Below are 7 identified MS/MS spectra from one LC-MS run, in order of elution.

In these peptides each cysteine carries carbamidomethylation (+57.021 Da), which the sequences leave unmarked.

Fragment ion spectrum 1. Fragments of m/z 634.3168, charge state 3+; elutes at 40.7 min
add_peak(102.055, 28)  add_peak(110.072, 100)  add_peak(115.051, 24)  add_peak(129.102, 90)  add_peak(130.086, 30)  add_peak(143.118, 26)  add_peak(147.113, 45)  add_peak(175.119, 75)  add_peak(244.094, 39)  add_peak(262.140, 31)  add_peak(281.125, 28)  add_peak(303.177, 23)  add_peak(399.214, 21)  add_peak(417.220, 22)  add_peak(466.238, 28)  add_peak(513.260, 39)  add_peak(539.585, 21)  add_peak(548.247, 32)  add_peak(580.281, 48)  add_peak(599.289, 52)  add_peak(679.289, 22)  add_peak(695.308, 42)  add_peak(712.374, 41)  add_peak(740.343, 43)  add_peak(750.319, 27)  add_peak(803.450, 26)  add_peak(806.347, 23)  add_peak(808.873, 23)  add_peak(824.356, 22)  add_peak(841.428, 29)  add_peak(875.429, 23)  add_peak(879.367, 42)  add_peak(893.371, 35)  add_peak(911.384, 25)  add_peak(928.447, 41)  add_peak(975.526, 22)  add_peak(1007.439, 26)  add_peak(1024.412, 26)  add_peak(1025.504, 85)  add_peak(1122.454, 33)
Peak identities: {"102.055": "imm. E", "110.072": "imm. H", "143.118": "a2", "175.119": "y1", "399.214": "y3", "513.260": "y9^2", "539.585": "y14^3", "599.289": "y5", "712.374": "y6", "740.343": "y13^2", "808.873": "y14^2", "841.428": "y7", "875.429": "b8", "928.447": "y8", "1025.504": "y9"}
Putative peptide: GLLHSETHPSEIAESHR isolated at M+1
Confidence in the match: high
Elemental formula: C80H126N26O28

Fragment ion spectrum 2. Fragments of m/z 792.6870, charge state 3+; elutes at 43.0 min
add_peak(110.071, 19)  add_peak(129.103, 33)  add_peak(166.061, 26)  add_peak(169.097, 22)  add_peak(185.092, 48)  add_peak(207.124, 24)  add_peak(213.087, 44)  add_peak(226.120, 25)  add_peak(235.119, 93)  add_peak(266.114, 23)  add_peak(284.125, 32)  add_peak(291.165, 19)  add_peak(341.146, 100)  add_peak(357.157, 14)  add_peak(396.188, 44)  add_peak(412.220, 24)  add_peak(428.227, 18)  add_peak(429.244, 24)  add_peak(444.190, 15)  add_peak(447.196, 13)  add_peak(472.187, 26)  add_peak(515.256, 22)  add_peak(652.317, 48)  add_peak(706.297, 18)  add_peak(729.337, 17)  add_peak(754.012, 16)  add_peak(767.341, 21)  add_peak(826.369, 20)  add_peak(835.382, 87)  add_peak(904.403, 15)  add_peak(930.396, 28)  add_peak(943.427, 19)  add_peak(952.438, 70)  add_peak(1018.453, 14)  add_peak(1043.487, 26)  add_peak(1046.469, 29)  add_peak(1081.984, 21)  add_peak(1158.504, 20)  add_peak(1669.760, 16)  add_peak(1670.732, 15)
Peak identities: {"110.071": "imm. H", "129.103": "y1-H2O", "169.097": "int PA", "185.092": "a2", "207.124": "int PH-CO", "213.087": "b2", "226.120": "int PAG", "235.119": "int PH", "266.114": "b3-H2O", "284.125": "b3", "291.165": "y3", "341.146": "b4", "357.157": "int PAGM", "428.227": "y4", "444.190": "a5", "447.196": "int PHPD", "472.187": "b5", "515.256": "y5", "652.317": "y6", "706.297": "b7", "729.337": "y13^2", "754.012": "y21^3", "767.341": "y7", "826.369": "y15-H2O^2", "835.382": "y15^2", "930.396": "y8", "943.427": "y17-H2O^2", "952.438": "y17^2", "1043.487": "y9", "1046.469": "y19^2", "1081.984": "y20^2", "1158.504": "y10", "1669.760": "y15"}
Putative peptide: DPAGMPHPDGNKDLYDHSHGSK isolated at M+1
Confidence in the match: high
Elemental formula: C100H147N31O35S

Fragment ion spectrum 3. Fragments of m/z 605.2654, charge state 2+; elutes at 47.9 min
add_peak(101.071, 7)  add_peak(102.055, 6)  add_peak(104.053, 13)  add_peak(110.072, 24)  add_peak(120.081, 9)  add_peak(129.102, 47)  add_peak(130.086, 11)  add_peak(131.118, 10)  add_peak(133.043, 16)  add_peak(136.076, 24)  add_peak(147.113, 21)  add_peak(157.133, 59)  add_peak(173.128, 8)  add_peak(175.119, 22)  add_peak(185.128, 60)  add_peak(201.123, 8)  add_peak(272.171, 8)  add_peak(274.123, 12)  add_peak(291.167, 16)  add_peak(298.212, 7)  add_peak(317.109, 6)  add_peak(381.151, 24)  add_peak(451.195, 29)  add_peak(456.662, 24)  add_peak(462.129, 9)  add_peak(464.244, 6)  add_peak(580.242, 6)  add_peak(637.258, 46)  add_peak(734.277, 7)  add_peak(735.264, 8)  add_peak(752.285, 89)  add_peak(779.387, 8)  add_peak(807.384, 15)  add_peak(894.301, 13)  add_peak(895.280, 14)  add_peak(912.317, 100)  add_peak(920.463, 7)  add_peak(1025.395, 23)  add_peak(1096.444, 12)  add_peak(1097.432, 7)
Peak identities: {"102.055": "imm. E", "129.102": "y1-H2O", "130.086": "y1-NH3", "133.043": "imm. C(cam)", "147.113": "y1", "157.133": "a2", "185.128": "b2", "274.123": "int IC", "291.167": "y3", "298.212": "b3", "451.195": "y4", "456.662": "y8^2", "462.129": "int CN[Deamidated]GE", "580.242": "y5", "637.258": "y6", "734.277": "y7-H2O", "735.264": "y7-NH3", "752.285": "y7", "894.301": "y8-H2O", "895.280": "y8-NH3", "912.317": "y8", "1025.395": "y9", "1096.444": "y10"}
Putative peptide: IAICN[Deamidated]GECGSK
Confidence in the match: high
Elemental formula: C47H80N14O19S2
Mass error: -0.3 ppm

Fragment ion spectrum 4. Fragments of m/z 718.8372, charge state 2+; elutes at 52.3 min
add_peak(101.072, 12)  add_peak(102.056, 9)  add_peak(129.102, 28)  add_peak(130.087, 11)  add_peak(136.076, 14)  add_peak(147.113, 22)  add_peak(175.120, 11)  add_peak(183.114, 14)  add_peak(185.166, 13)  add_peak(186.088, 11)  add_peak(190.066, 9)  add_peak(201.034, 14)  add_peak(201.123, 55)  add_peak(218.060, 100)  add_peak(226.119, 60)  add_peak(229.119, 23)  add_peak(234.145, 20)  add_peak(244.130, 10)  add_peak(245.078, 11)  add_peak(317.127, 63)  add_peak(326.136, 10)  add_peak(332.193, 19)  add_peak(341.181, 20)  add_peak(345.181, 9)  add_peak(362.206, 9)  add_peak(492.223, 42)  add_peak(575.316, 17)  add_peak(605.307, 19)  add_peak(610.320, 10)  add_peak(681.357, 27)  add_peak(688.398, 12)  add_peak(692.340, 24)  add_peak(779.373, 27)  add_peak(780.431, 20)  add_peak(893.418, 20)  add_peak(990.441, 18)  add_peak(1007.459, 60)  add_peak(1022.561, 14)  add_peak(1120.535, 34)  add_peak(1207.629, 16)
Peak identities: {"101.072": "imm. Q", "102.056": "a1", "129.102": "y1-H2O", "130.087": "y1-NH3", "147.113": "y1", "201.123": "a2", "229.119": "b2", "234.145": "y2", "326.136": "b3-H2O", "345.181": "y3-NH3", "362.206": "y3", "575.316": "y5", "688.398": "y6"}
Putative peptide: EVDEQM[Oxidation]LNVQSK isolated at M+1
Confidence in the match: fairly high
Elemental formula: C58H98N16O24S

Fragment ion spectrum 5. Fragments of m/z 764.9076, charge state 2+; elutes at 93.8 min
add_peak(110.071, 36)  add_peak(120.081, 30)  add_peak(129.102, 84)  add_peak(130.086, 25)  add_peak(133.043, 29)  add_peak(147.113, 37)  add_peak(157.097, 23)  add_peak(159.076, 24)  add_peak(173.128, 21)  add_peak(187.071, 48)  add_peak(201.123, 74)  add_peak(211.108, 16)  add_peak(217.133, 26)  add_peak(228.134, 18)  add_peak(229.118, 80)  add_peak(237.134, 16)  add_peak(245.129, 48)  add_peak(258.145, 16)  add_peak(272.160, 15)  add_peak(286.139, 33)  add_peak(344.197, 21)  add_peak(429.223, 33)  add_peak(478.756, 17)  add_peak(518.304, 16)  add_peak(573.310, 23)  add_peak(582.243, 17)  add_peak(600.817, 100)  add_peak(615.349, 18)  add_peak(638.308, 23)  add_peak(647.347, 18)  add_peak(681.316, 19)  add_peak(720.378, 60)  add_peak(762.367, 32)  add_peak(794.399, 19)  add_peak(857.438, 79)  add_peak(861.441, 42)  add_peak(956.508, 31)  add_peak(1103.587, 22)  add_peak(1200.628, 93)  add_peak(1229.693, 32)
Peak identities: {"110.071": "imm. H", "120.081": "imm. F", "129.102": "int VG-CO", "157.097": "int VG", "201.123": "a2", "211.108": "b2-H2O", "217.133": "int PF-CO", "228.134": "int GAV", "229.118": "b2", "237.134": "int VH", "245.129": "int PF", "344.197": "int VPF", "429.223": "y8^2", "478.756": "y9^2", "573.310": "y6", "600.817": "y11^2", "720.378": "y7", "857.438": "y8", "956.508": "y9", "1200.628": "y11"}
Putative peptide: EVVPFVHFNGAVGR isolated at M+1
Confidence in the match: high
Elemental formula: C71H106N20O18

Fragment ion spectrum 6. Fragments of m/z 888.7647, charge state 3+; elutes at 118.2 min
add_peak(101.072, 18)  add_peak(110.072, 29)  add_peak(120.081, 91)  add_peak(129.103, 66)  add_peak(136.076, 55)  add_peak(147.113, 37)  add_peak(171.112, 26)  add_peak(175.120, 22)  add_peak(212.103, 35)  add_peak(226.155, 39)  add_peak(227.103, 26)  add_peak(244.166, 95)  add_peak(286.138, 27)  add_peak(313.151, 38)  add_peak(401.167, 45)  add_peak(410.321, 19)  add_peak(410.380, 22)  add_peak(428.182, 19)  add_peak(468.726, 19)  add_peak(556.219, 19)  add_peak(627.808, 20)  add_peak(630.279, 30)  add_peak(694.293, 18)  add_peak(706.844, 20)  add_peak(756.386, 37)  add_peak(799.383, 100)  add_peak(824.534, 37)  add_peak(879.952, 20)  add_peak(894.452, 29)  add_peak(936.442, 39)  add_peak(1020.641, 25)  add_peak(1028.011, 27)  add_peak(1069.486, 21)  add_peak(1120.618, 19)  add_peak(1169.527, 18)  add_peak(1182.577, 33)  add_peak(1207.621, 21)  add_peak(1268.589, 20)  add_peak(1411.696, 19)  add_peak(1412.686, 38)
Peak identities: {"110.072": "imm. H", "120.081": "imm. F", "129.103": "y1-H2O", "136.076": "imm. Y", "147.113": "y1", "171.112": "b2", "212.103": "int PN", "226.155": "y2-H2O", "227.103": "int PE", "244.166": "y2", "286.138": "b3", "313.151": "int PNT", "401.167": "b4", "428.182": "int TYY", "468.726": "y8^2", "799.383": "y7", "936.442": "y8", "1182.577": "y10", "1411.696": "y13"}
Putative peptide: LGDDPNTYYIVGTAFVHPEEAEPK isolated at M+2
Confidence in the match: fairly high
Elemental formula: C121H176N28O40

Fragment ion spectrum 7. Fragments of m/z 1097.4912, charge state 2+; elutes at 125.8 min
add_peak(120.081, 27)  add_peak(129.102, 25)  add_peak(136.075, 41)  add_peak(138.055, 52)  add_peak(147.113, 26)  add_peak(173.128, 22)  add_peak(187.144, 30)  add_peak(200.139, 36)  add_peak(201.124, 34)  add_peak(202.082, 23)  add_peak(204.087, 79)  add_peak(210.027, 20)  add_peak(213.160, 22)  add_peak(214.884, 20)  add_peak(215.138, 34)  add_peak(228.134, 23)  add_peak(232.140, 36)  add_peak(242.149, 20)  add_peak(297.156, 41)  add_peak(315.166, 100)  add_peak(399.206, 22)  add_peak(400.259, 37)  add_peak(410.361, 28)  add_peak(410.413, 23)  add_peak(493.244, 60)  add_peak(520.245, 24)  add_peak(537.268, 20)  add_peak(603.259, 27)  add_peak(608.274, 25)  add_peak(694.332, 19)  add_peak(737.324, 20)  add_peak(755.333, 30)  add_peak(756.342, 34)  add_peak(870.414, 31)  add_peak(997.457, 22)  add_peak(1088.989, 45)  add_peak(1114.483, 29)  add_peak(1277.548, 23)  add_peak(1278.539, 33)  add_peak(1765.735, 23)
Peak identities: {"120.081": "imm. F", "129.102": "y1-H2O", "136.075": "imm. Y", "147.113": "y1", "173.128": "a2", "201.124": "b2", "297.156": "b3-H2O", "315.166": "b3", "493.244": "y4", "608.274": "y5", "737.324": "y6-H2O", "755.333": "y6", "756.342": "y6+i", "997.457": "y8"}
Putative peptide: ISNITEEEYDELFDTNMK isolated at M+3
Confidence in the match: fairly high
Elemental formula: C94H143N21O37S

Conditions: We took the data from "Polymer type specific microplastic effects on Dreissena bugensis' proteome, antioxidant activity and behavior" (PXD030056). Sample source (organism): Dreissena rostriformis bugensis. The sample: material: digestive gland. Enzymatic digestion was performed using trypsin. Instrument | Q Exactive HF-X.